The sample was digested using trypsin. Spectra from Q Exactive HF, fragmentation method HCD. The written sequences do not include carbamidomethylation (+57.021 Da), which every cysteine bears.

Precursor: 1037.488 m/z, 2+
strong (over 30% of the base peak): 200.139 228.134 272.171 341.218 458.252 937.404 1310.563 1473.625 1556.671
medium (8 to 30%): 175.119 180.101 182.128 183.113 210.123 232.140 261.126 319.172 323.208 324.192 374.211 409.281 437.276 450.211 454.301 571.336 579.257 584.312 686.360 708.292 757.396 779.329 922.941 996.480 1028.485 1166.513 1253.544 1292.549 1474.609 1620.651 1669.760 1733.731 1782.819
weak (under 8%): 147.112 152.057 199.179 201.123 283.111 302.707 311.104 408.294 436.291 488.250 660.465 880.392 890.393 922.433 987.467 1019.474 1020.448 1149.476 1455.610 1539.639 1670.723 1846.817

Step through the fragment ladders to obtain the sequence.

The neutral mass calculated from the precursor m/z 1037.488 and charge 2+ is 2072.961 Da.

With water plus a proton (19.018) as the starting point, the y ladder from the C-terminus reads:
y1 175.119: +156.101 = R
y2 232.140: +57.021 = G
y3 319.172: +87.032 = S
y4 450.211: +131.039 = M
y5 579.257: +129.046 = E
y6 708.292: +129.035 = E
y7 779.329: +71.037 = A
y8 880.392: +101.063 = T
y9 937.404: +57.012 = G
y11 1166.513: +229.109 = a gap that fits Q + T (order open)
y12 1253.544: +87.031 = S
y13 1310.563: +57.019 = G
y14 1473.625: +163.062 = Y
y15 1620.651: +147.026 = M(+15.99)
y16 1733.731: +113.080 = L/I
y17 1846.817: +113.086 = L/I
Last y -> MH+ (whole peptide): 227.15 = a gap that fits A + R, or K + V (order open)

Starting from a proton (1.007), the b series reads from the N-terminus:
b2 228.134: +227.127 = a gap that fits A + R, or L/I + N, or Q + V (order open)
b3 341.218: +113.084 = L/I
b4 454.301: +113.083 = L/I

So far the sequence reads (227.127 Da)LLM[Oxidation]YGS(229.109 Da)GTAEEMSGR, with masses in place of the unread parts. L stands for leucine or isoleucine, which have the same mass.

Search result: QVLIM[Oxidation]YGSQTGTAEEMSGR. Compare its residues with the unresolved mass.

The gap of 227.127 is QV, calculated 227.127.
The gap of 229.109 is QT, calculated 229.106.
The peptide's calculated mass is 2072.951 Da.

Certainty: 99%
Labelled peaks:
mz,ion
175.119,y1
200.139,a2
210.123,b2-18
228.134,b2
232.140,y2
261.126,internal IM[Oxidation]
283.111,internal M[Oxidation]Y-28
311.104,internal M[Oxidation]Y
319.172,y3
323.208,b3-18
324.192,b3-17
341.218,b3
374.211,internal LIM[Oxidation]
436.291,b4-18
437.276,b4-17
450.211,y4
454.301,b4
579.257,y5
584.312,b5-17
708.292,y6
779.329,y7
880.392,y8
937.404,y9
1019.474,b9-17
1020.448,y10-18
1028.485,precursor-18^2+
1149.476,y11-17
1166.513,y11
1253.544,y12
1292.549,y13-18
1310.563,y13
1455.610,y14-18
1473.625,y14
1556.671,y15-64
1620.651,y15
1733.731,y16
1782.819,y17-64
1846.817,y17